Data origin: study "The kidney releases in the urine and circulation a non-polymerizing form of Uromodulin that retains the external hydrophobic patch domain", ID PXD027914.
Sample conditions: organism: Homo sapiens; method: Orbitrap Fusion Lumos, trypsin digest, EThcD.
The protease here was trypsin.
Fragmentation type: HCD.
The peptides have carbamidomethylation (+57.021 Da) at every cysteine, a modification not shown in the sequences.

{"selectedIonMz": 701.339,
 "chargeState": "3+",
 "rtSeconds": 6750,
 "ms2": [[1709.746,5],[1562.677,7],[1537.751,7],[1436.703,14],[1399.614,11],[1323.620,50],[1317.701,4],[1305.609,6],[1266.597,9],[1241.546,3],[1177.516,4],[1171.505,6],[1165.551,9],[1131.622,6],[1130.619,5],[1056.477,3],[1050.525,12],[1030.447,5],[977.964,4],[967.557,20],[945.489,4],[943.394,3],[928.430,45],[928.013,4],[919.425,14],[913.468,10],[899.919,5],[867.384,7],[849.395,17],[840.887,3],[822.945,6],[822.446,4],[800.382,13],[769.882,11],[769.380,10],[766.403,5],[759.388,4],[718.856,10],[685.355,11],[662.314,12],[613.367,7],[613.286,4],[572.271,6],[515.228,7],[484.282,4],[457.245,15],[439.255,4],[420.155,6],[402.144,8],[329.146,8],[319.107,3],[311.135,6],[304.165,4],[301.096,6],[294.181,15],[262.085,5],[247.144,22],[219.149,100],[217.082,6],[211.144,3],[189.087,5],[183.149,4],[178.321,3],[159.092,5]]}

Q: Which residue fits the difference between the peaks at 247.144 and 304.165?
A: That is a gap of 57.021, so it matches glycine (G) (residue mass 57.021).

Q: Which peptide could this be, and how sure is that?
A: FVGTCTIGTDHLDLDYFK 90%

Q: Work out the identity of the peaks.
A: 219.149 (a2), 247.144 (b2), 262.085 (int TC), 294.181 (y2), 301.096 (int GTC-H2O), 304.165 (b3), 319.107 (int GTC), 420.155 (int GTCT), 457.245 (y3), 572.271 (y4), 662.314 (y11²⁺), 685.355 (y5), 718.856 (y12²⁺), 769.380 (y13²⁺), 769.882 (y13²⁺ iso1), 800.382 (y6), 840.887 (y14-NH3²⁺), 849.395 (y14²⁺), 899.919 (y15²⁺), 913.468 (y7), 928.430 (y16²⁺), 977.964 (y17²⁺), 1050.525 (y8), 1165.551 (y9), 1266.597 (y10), 1305.609 (y11-H2O), 1323.620 (y11), 1436.703 (y12), 1537.751 (y13)
Probably mixed in: SELTKAEVSPLLDVWYPEKPINAAK/4 at m/z 700.38, with 217.082 (b2), 613.367 (y6), 759.388 (b7), 945.489 (b9), 967.557 (y9), 1130.619 (y10)